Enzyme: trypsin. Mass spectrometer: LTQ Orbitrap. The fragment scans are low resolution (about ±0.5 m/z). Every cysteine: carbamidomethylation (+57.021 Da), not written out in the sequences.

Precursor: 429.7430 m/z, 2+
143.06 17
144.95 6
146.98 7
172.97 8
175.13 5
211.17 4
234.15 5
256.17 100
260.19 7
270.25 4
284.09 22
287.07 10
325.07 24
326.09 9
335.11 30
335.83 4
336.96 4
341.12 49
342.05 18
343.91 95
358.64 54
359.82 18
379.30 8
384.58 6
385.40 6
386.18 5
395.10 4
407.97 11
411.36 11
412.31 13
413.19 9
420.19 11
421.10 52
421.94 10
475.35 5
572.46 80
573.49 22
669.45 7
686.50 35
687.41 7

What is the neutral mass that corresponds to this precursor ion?
First m/z − 1.00728, then × 2: 857.471 Da.

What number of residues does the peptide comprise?
Residue count: 8.

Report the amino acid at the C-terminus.
Residue: arginine (R).

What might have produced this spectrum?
{"TANPTAKR": "99%"}

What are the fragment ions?
- y6²⁺, 343.91
- y5, 572.46
- p-H2O²⁺, 421.10
- y6, 686.50
- y5+i, 573.49
- b3, 287.07
- b2, 172.97
- y7²⁺, 379.30
- y6+i, 687.41
- y6-NH3, 669.45
- y1, 175.13
- y4, 475.35
- b3-NH3, 270.25